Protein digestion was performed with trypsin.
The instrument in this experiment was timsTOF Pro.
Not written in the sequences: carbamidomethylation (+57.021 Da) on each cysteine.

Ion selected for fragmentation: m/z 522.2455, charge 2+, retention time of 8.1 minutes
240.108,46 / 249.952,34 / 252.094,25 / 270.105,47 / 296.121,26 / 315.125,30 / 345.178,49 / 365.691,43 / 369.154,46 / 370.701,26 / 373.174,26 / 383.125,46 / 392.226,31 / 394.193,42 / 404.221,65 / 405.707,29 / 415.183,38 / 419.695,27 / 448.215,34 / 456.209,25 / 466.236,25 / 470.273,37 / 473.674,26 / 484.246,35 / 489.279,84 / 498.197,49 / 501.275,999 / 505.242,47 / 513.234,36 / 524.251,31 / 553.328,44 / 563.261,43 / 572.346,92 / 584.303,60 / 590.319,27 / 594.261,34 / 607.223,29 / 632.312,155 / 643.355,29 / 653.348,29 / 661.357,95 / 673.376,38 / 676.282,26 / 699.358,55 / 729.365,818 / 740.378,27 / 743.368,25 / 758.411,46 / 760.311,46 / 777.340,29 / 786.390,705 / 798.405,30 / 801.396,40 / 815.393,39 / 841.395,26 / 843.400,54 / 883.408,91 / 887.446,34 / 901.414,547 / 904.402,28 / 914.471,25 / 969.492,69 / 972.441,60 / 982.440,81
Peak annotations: 404.22 is y3+; 501.28 is y4+; 632.31 is y5+; 729.37 is y6+; 786.39 is y7+; 901.41 is y8+; 972.44 is y9+; 315.13 is b4+; 484.25 is y4-NH3+; 883.41 is y8-H2O+; 513.23 is p-H2O++; 270.11 is int(DGP)
Likeliest peptide: AADGPMPQTR
How sure: confident, 99%
Also possible: none
Calculated monoisotopic mass: 1042.4866 Da
Precursor mass error: -9.7 ppm
Bonds covered: 7 of 9
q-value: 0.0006
Source protein: Elongation factor Tu (tufA, Q99QM0)
Precursor neutral mass: 1042.476 Da
Order taken from the database: Q8-R10